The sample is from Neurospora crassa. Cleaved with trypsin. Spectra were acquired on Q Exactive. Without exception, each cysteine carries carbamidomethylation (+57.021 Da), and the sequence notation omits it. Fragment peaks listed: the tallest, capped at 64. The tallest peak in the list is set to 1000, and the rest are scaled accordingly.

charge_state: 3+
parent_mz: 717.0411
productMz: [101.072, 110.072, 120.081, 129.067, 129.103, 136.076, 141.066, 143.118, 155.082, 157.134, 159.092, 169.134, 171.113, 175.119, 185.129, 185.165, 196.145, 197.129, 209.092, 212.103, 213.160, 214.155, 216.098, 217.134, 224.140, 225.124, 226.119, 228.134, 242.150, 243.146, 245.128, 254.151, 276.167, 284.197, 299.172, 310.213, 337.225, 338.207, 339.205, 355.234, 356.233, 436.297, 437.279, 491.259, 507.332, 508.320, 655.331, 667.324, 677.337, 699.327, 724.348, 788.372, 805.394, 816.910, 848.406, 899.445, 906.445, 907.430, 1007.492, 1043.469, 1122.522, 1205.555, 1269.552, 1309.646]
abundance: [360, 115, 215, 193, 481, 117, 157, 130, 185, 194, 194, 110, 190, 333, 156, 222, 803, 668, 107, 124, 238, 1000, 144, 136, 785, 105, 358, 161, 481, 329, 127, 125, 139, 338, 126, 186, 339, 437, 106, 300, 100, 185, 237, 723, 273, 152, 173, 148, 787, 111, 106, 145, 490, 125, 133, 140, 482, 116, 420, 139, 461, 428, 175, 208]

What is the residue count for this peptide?
Peptide length = 18 residues.

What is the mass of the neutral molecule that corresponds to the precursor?
2148.101 Da. Working: subtract the proton mass 1.00728 from the m/z, then multiply by 3.

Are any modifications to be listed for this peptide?
Yes, the following: oxidation on M9.

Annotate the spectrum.
175.119 → y1 +R
276.167 → y2 +T
491.259 → y4 +SQ
677.337 → y5 +W
805.394 → y6 +Q
906.445 → y7 +T
1007.492 → y8 +T
1122.522 → y9 +D
1269.552 → y10 +M[Oxidation]
699.327 → y11 2+ +K
848.406 → y14 2+ +AIN
242.150 → b2 +QL
355.234 → b3 +I
788.372 → y6-NH3
1205.555 → y10-CH4SO
667.324 → y11-CH4SO 2+
224.140 → b2-H2O
225.124 → b2-NH3
337.225 → b3-H2O
338.207 → b3-NH3
437.279 → b4-NH3
507.332 → b5-H2O
101.072 → a1
214.155 → a2
143.118 → VA-CO internal
157.134 → AI-CO internal
171.113 → VA internal
185.129 → AI internal
185.165 → IV-CO internal
213.160 → IV internal
216.098 → SQ internal
228.134 → IN internal
243.146 → NK internal
284.197 → IVA internal
299.172 → AIN internal
159.092 → W immonium

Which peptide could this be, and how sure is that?
#1 QLIVAINKM[Oxidation]DTTQWSQTR, probability 0.99

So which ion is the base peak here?
The identity of the m/z 214.155 peak is a2: the first 2 residues (QL), charge 1+, minus CO.